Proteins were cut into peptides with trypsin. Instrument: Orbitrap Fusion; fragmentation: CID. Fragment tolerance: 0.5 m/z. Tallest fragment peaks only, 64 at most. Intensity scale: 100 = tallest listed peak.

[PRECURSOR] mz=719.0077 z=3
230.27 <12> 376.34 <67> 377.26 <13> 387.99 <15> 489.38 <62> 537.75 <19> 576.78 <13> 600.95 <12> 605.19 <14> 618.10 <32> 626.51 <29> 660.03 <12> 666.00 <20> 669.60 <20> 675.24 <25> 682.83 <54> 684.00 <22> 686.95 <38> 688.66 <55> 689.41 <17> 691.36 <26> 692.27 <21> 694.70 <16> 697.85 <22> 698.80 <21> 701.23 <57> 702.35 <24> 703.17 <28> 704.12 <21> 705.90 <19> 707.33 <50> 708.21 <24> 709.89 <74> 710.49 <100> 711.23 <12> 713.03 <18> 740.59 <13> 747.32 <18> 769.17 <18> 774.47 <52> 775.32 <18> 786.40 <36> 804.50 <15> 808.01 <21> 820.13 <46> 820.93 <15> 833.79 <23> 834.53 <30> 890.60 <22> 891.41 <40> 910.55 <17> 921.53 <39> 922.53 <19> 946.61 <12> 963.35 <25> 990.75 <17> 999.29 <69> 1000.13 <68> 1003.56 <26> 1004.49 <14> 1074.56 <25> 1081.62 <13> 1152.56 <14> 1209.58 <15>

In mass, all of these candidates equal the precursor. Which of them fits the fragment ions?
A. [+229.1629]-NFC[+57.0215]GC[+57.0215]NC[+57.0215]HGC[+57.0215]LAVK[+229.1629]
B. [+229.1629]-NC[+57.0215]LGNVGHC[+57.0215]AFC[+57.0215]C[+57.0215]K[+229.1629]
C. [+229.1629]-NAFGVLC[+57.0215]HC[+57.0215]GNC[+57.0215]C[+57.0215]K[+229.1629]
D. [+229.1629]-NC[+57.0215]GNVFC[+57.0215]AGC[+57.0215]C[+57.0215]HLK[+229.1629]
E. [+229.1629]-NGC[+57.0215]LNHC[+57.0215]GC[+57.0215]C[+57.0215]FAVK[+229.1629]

D ([+229.1629]-NC[+57.0215]GNVFC[+57.0215]AGC[+57.0215]C[+57.0215]HLK[+229.1629]). b and y ions that find a matching peak: 3 for A, 6 for B, 3 for C, 19 for D and 3 for E.

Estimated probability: 0.99
Fragment annotation: y1 = 376.34, y1 iso1 = 377.26, y2 = 489.38, y7++ = 537.75, b8++ = 576.78, y8++ = 618.10, y3 = 626.51, b4 = 675.24, y9++ = 691.36, p-H2O+++ = 713.03, b5 = 774.47, b5 iso1 = 775.32, y4 = 786.40, b12++ = 833.79, b13++ = 890.60, b6 = 921.53, b6 iso1 = 922.53, y5 = 946.61, y6 = 1003.56, y6 iso1 = 1004.49, y7 = 1074.56, b7 = 1081.62, b8 = 1152.56, b9 = 1209.58